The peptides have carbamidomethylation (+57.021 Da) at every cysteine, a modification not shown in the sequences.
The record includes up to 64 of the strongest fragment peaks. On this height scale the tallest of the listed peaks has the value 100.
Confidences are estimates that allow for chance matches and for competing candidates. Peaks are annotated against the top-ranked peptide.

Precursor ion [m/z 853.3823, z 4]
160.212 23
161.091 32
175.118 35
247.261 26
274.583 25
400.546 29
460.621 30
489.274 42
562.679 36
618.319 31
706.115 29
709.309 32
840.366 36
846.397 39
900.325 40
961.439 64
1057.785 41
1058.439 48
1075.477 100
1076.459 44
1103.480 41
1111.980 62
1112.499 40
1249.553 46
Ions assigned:
m/z 175.118: y1
m/z 489.274: y4
m/z 618.319: y5
m/z 846.397: y7
m/z 961.439: y8
m/z 1075.477: y9
m/z 1076.459: b20²⁺
m/z 1111.980: b21²⁺
m/z 1058.439: y9-NH3
m/z 1103.480: b21-NH3²⁺
m/z 161.091: a2
Putative IDs:
1) STTENNLHPGSDQPM(+15.99)HQSSSAINDNNENTVR, moderate, 80%

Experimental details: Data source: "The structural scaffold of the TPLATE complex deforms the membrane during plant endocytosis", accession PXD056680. The sample is from Arabidopsis thaliana. enzyme=trypsin.